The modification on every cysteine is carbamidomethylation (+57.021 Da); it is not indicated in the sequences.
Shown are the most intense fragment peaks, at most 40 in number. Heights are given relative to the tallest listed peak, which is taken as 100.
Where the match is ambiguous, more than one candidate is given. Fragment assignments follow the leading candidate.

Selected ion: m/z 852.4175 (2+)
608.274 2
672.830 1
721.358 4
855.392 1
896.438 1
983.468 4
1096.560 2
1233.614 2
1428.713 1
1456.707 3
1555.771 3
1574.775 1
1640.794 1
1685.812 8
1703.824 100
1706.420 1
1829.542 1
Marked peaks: 896.438 y6, 983.468 y7, 1096.560 y8, 1233.614 y9, 1574.775 y13, 608.274 b6, 721.358 b7, 672.830 y10-NH3++, 1703.824 precursor
Possible sequences:
#1 EGGVQHISWSYVWR (strong)
Modifications: none; Chemical formula: C79H110N22O21; Bond coverage: 5 of 13; Protein: U11/U12 small nuclear ribonucleoprotein 25 kDa protein (Snrnp25, Q8VIK1); Protein positions: 72-85; Taxon: Mus musculus; Neutral mass: 1702.820 Da

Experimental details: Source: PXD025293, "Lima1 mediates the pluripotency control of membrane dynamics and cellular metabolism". Sample from Mus musculus. Conditions of this sample: treatment: proximity-dependent biotinylation of Lima1 interactors; extract: anti-biotin antibody enrichment of biotinylated peptides. The sample was digested using trypsin. Acquisition instrument: timsTOF Pro. Peaks come from MaxQuant's processed lists, in which most multiply charged fragments are given as 1+.